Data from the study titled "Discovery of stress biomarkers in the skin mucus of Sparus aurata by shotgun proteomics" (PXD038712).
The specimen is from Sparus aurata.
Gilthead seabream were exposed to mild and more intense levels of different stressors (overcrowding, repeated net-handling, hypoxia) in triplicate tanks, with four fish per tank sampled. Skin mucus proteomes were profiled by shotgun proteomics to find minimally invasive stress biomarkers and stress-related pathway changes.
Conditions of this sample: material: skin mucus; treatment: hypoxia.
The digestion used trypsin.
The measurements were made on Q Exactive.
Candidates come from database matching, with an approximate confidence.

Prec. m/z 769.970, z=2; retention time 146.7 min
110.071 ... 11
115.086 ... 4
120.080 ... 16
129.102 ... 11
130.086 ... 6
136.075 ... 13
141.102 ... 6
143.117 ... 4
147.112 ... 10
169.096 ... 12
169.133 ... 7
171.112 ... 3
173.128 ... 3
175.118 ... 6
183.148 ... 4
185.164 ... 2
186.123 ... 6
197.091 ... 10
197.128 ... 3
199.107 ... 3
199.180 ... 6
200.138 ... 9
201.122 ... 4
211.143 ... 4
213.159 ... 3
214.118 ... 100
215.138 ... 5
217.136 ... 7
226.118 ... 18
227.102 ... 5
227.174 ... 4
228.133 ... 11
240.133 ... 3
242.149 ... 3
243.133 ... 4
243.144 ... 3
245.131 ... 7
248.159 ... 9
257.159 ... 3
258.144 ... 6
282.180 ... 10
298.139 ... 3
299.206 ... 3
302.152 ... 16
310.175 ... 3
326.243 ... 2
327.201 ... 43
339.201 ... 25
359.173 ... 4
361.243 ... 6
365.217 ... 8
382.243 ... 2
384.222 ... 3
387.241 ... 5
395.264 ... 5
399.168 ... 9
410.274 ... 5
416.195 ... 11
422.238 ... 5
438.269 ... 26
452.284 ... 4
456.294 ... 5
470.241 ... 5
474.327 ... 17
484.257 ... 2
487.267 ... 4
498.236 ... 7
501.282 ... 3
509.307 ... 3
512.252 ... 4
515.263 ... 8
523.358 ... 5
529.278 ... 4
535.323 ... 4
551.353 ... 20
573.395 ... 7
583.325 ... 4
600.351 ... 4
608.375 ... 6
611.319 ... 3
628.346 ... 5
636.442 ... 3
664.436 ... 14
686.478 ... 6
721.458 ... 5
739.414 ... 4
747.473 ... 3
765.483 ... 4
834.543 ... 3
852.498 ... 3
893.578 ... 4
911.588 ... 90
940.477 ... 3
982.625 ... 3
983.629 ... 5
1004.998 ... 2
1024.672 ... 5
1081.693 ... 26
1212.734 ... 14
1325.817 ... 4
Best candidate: VNLMGIPQLVLLTK, 0.99
Modifications: none | Calculated mass: 1537.9266 Da | Intensity explained: 72% | Bond coverage: 11 of 13 | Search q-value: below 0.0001 | From protein: Interferon-induced protein 44-like (LOC115591089, A0A671V4W5) | Position in protein: 451-464 | Organism: Sparus aurata | Measured neutral mass: 1537.925 Da | Order not fixed by the main ion series: V1-N2, P7-Q8
Fragment matches:
147.11	y1
248.16	y2
361.24	y3
474.33	y4
573.40	y5
686.48	y6
911.59	y8
456.29	y8 2+
1024.67	y9
1081.69	y10
1212.73	y11
1325.82	y12
214.12	b2
327.20	b3
515.26	b5
628.35	b6
129.10	y1-H2O
130.09	y1-NH3
893.58	y8-H2O
197.09	b2-NH3
310.18	b3-NH3
498.24	b5-NH3
611.32	b6-NH3
186.12	a2
299.21	a3
487.27	a5
600.35	a6
143.12	int. GI-CO
171.11	int. GI
183.15	int. IP-CO
185.16	int. LV-CO
197.13	int. LT-H2O
199.18	int. LL-CO
200.14	int. NL-CO
211.14	int. IP
213.16	int. LV
215.14	int. LT
217.14	int. LM-CO
226.12	int. PQ
227.17	int. LL
228.13	int. NL
242.15	int. QL
245.13	int. LM
302.15	int. LMG
326.24	int. LVL
339.20	int. IPQ
359.17	int. NLM
416.20	int. NLMG
438.27	int. PQLV
452.28	int. IPQL
551.35	int. PQLVL
664.44	int. PQLVLL